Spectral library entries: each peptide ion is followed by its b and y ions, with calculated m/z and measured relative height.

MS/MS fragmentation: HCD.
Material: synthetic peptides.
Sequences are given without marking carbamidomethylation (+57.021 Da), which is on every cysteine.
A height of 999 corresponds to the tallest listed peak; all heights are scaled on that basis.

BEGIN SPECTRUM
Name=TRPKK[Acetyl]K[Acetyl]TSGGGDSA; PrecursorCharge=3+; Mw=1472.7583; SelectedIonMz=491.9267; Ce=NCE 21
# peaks
177.087 <180> "y2"
258.156 <50> "b2"
412.261 <10> "b6++"
462.785 <10> "b7++"
506.301 <20> "b8++"
534.812 <40> "b9++"
563.322 <80> "b10++"
591.833 <140> "b11++"
649.347 <999> "b12++"
692.863 <669> "b13++"
END SPECTRUM

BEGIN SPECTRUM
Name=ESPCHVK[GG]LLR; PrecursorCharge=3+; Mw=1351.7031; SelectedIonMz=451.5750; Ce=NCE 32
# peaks
175.119 <270> "y1"
217.082 <80> "b2"
288.203 <190> "y2"
322.216 <50> "y4++"
371.750 <80> "y5++"
401.287 <470> "y3"
440.280 <549> "y6++"
520.295 <819> "y7++"
568.821 <999> "y8++"
612.338 <90> "y9++"
643.425 <569> "y4"
742.493 <460> "y5"
879.552 <450> "y6"
1039.583 <120> "y7"
END SPECTRUM

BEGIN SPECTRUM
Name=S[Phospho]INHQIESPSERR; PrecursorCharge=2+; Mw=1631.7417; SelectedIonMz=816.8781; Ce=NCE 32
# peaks
175.119 <709> "y1"
331.220 <370> "y2"
532.192 <80> "b4"
551.286 <90> "y9++"
619.815 <639> "y10++"
644.347 <200> "y5"
676.837 <529> "y11++"
731.379 <519> "y6"
733.379 <999> "y12++"
773.334 <60> "b6"
860.422 <200> "y7"
902.377 <80> "b7"
973.506 <230> "y8"
1101.565 <140> "y9"
1238.624 <60> "y10"
END SPECTRUM

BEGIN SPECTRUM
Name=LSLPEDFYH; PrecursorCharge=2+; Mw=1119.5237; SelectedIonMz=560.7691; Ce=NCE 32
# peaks
156.077 <330> "y1"
201.123 <240> "b2"
319.140 <230> "y2"
404.169 <759> "y6++"
460.711 <60> "y7++"
466.208 <100> "y3"
581.235 <200> "y4"
710.278 <190> "y5"
802.398 <20> "b7"
807.331 <999> "y6"
920.415 <100> "y7"
1007.447 <110> "y8"
END SPECTRUM

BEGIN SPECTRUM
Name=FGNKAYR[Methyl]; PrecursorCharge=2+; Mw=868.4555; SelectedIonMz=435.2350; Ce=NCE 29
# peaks
189.135 <320> "y1"
205.097 <230> "b2"
276.169 <130> "y4++"
319.140 <110> "b3"
333.190 <330> "y5++"
352.198 <230> "y2"
361.701 <879> "y6++"
423.235 <999> "y3"
551.330 <390> "y4"
665.373 <290> "y5"
722.394 <350> "y6"
END SPECTRUM

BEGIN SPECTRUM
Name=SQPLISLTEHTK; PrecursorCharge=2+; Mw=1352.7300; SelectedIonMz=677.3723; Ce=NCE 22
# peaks
216.098 <280> "b2"
248.160 <10> "y2"
313.151 <10> "b3"
385.219 <10> "y3"
426.235 <50> "b4"
514.262 <20> "y4"
539.319 <50> "b5"
569.827 <999> "y10++"
615.310 <30> "y5"
728.394 <30> "y6"
815.426 <170> "y7"
928.510 <80> "y8"
1041.594 <20> "y9"
1138.647 <340> "y10"
END SPECTRUM

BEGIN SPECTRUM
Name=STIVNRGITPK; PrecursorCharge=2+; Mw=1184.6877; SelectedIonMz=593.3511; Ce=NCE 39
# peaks
147.113 <360> "y1"
189.087 <220> "b2"
244.166 <999> "y2"
302.171 <70> "b3"
345.213 <140> "y3"
401.239 <40> "b4"
442.769 <20> "y8++"
499.311 <50> "y9++"
515.319 <30> "y5"
549.835 <30> "y10++"
671.383 <130> "b6"
728.405 <200> "b7"
785.463 <220> "y7"
841.489 <210> "b8"
884.531 <440> "y8"
942.537 <330> "b9"
997.615 <230> "y9"
END SPECTRUM

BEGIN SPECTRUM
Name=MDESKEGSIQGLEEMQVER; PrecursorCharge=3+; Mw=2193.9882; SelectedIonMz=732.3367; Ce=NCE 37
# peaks
175.119 <599> "y1"
247.075 <430> "b2"
304.162 <290> "y2"
376.117 <140> "b3"
396.189 <20> "y6++"
403.230 <270> "y3"
463.149 <70> "b4"
489.216 <80> "b9++"
531.289 <400> "y4"
581.756 <30> "b11++"
591.244 <50> "b5"
662.329 <719> "y5"
720.287 <90> "b6"
777.308 <70> "b7"
791.372 <869> "y6"
864.340 <150> "b8"
920.414 <999> "y7"
977.424 <60> "b9"
1033.498 <210> "y8"
1090.520 <919> "y9"
1162.505 <80> "b11"
1218.578 <180> "y10"
1331.662 <30> "y11"
1475.716 <50> "y13"
1604.758 <40> "y14"
END SPECTRUM

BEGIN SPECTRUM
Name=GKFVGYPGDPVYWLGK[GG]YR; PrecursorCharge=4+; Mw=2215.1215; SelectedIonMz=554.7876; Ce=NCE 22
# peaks
175.119 <20> "y1"
186.124 <40> "b2"
290.664 <10> "y3++"
319.174 <80> "y4++"
326.676 <50> "b6++"
333.192 <20> "b3"
338.182 <60> "y2"
375.203 <90> "b7++"
375.716 <120> "y5++"
403.713 <30> "b8++"
432.261 <160> "b4"
432.568 <370> "y9+++"
461.227 <80> "b9++"
468.756 <80> "y6++"
470.910 <50> "y10+++"
489.282 <210> "b5"
509.753 <20> "b10++"
522.268 <889> "y12+++"
550.288 <150> "y7++"
559.287 <20> "b11++"
576.623 <30> "y13+++"
580.320 <60> "y3"
599.822 <20> "y8++"
637.342 <719> "y4"
640.819 <30> "b12++"
648.348 <749> "y9++"
652.345 <929> "b6"
705.862 <130> "y10++"
733.859 <20> "b13++"
734.373 <280> "y11++"
750.426 <210> "y5"
782.899 <999> "y12++"
806.420 <40> "b8"
921.446 <150> "b9"
936.505 <110> "y6"
1099.568 <90> "y7"
1117.568 <20> "b11"
END SPECTRUM

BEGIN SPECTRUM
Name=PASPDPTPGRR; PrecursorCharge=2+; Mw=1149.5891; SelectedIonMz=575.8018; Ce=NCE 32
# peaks
169.097 <130> "b2"
175.119 <180> "y1"
256.129 <270> "b3"
342.201 <999> "y6++"
448.241 <130> "y8++"
468.209 <639> "b5"
485.294 <70> "y4"
491.757 <140> "y9++"
683.395 <869> "y6"
895.474 <50> "y8"
976.485 <60> "b10"
982.506 <20> "y9"
1053.544 <10> "y10"
END SPECTRUM

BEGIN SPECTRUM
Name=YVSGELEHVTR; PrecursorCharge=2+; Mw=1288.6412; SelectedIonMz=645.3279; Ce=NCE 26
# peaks
175.119 <60> "y1"
263.139 <420> "b2"
276.167 <90> "y2"
350.171 <70> "b3"
375.235 <60> "y3"
470.746 <80> "y8++"
512.294 <240> "y4"
514.262 <969> "y9++"
536.235 <70> "b5"
563.796 <230> "y10++"
641.337 <170> "y5"
649.319 <30> "b6"
754.421 <170> "y6"
883.463 <50> "y7"
915.421 <40> "b8"
940.485 <160> "y8"
1014.489 <40> "b9"
1027.517 <999> "y9"
1115.537 <30> "b10"
END SPECTRUM

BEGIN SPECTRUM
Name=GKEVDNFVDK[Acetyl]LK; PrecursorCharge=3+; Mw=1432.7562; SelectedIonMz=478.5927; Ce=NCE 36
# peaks
147.113 <180> "y1"
186.124 <110> "b2"
260.197 <220> "y2"
315.166 <70> "b3"
414.235 <120> "b4"
430.302 <200> "y3"
529.262 <100> "b5"
545.329 <999> "y4"
643.305 <150> "b6"
644.398 <460> "y5"
790.373 <80> "b7"
END SPECTRUM